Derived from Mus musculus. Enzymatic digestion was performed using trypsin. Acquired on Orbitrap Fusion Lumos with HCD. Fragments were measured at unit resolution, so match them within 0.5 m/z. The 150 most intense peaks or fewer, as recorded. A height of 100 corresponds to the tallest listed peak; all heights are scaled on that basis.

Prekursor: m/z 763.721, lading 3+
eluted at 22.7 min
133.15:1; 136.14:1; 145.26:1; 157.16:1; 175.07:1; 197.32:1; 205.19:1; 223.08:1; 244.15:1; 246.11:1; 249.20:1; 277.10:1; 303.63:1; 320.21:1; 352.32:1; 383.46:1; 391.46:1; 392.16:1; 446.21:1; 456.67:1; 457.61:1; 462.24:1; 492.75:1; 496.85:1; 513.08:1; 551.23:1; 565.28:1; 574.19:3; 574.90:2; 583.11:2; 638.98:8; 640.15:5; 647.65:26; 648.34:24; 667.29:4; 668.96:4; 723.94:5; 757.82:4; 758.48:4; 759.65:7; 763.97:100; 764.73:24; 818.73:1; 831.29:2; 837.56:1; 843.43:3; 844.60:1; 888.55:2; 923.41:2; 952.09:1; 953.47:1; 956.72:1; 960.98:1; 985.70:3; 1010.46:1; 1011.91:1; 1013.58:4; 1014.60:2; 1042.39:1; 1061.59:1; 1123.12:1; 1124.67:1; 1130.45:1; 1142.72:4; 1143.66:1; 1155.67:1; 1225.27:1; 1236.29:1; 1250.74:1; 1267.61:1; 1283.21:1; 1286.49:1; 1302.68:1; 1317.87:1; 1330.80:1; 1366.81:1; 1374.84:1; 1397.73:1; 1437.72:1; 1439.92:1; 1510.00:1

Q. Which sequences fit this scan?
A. YRPLHNAASHEGLAATSGSPPR, almost certain

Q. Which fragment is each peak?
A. 175.07 y1, 843.43 y9, 956.72 y10, 1013.58 y11, 1142.72 y12, 1366.81 y14, 1437.72 y15, 985.70 y20²⁺, 320.21 b2, 391.46 b6²⁺, 923.41 b8, 462.24 b8²⁺, 1010.46 b9, 574.19 b10²⁺, 638.98 b11²⁺, 723.94 b13²⁺, 759.65 b14²⁺, 960.98 b19²⁺, 157.16 y1-H2O, 757.82 parent-H2O³⁺, 844.60 y9 M+1, 1014.60 y11 M+1, 1143.66 y12 M+1

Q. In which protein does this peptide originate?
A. Sterile alpha motif domain-containing protein 14 (Samd14, Q8K070), residues 122 to 143.

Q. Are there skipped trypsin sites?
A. Count: 0.

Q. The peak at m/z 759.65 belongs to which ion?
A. The ion at m/z 759.65 is b14²⁺, corresponding to the first 14 residues (YRPLHNAASHEGLA), charge 2+.

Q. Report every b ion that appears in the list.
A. b2, b6, b8, b9, b10, b11, b13, b14 and b19.